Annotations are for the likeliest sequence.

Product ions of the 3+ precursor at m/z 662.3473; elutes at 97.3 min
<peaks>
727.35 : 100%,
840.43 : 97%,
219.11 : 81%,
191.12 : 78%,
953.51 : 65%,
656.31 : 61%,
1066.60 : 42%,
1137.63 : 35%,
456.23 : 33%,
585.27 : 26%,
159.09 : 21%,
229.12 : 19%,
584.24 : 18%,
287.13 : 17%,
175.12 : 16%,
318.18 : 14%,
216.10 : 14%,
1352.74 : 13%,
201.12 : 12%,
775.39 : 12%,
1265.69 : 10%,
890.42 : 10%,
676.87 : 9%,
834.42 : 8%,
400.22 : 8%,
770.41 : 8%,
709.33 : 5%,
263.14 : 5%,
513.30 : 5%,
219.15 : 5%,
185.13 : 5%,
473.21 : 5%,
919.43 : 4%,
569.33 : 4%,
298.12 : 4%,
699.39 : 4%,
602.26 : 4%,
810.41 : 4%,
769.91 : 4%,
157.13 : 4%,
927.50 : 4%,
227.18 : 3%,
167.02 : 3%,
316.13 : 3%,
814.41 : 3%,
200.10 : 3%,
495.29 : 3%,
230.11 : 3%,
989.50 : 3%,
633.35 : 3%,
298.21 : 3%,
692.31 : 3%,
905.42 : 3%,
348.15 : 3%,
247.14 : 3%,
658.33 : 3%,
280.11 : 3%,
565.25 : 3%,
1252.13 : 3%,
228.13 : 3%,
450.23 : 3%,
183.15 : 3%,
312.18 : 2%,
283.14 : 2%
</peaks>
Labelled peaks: y1 175.12; y2 312.18; y4 456.23; y5 585.27; y6 656.31; y7 727.35; y8 840.43; y9 953.51; y10 1066.60; y11 1137.63; y11++ 569.33; y12 1265.69; y12++ 633.35; y13 1352.74; y13++ 676.87; y14++ 769.91; y15++ 834.42; b2 219.11; b3 318.18; b8 919.43; y7-H2O 709.33; a2 191.12; internal AL-CO 157.13; internal AL 185.13; internal QA 200.10; internal VE-CO 201.12; internal SQ 216.10; internal FV-CO 219.15; internal LL 227.18; internal VE 229.12; internal FV 247.14; internal SQA 287.13; internal EW-H2O 298.12; internal ALL 298.21; internal EW 316.13; internal SQAL 400.22; internal WSQA 473.21; W immonium 159.09
Proposed peptides:
* AFVEWSQALLLAAEGSHR | 99%
Modifications: none
Chemical formula: C90H137N25O26
Theoretical neutral mass: 1984.0167 Da
Mass error: +1.7 ppm
Intensity explained: 88%
Bonds covered: 15 of 17
Precursor neutral mass: 1984.020 Da
Stretches of unproven order: A1-F2, G15-S16

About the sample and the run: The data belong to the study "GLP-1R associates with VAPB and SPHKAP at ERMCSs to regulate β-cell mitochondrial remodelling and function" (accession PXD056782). The sample comes from Rattus norvegicus. Conditions of this sample: material: beta cell line (insulinoma cells); extract: anti-FLAG co-immunoprecipitate, on-bead tryptic digest. enzyme=trypsin. Measured on Q Exactive (HCD).